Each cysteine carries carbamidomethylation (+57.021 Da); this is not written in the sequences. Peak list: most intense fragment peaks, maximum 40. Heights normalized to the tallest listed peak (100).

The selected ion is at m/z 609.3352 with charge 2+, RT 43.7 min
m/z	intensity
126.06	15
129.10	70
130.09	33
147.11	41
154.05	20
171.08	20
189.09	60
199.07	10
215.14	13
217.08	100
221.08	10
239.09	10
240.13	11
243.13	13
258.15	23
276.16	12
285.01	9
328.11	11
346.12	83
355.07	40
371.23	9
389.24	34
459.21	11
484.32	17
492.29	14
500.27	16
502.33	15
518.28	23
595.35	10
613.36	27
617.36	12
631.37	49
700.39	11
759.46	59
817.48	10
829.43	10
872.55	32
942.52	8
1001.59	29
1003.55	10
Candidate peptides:
1) SEEIKIELEK (99%)
Formula: C53H92N12O20
Monoisotopic mass: 1216.6551 Da
Source protein: HAUS augmin-like complex subunit 1 (HAUS1, Q96CS2)
Protein positions: 133-142
Species: Homo sapiens
Neutral mass: 1216.656 Da
Order not fixed by the main ion series: S1-E2
Ions assigned:
- y1-H2O, 129.10
- y1-NH3, 130.09
- y1, 147.11
- a2, 189.09
- b2-H2O, 199.07
- int. EI-CO, 215.14
- b2, 217.08
- int. EI, 243.13
- y2-H2O, 258.15
- y2, 276.16
- b3-H2O, 328.11
- b3, 346.12
- y3-H2O, 371.23
- y3, 389.24
- b4, 459.21
- int. EIKI, 484.32
- y8-H2O²⁺, 492.29
- y4-H2O, 500.27
- y4, 518.28
- y5-H2O, 613.36
- y5, 631.37
- b6, 700.39
- y6, 759.46
- b7, 829.43
- y7, 872.55
- b8, 942.52
- y8, 1001.59

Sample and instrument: The biological material was derived from Homo sapiens. enzyme=trypsin. Acquired with HCD fragmentation.